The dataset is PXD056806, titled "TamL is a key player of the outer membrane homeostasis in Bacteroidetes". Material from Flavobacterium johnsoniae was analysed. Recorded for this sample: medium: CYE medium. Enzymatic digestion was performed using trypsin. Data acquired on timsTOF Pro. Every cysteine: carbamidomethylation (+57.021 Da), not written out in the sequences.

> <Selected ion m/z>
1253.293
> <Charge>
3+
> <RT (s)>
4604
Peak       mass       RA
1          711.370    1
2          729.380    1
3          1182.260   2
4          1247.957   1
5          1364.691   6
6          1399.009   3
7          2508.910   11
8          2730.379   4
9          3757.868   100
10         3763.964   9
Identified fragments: 1364.69 is y25^2 | 729.38 is b7 | 711.37 is b7-H2O | 3757.87 is precursor
Candidate peptides:
1. TIQGEISSDVPATFLQNHPNATFVLDQSAASELTR, 60%
Measured neutral mass: 3756.857 Da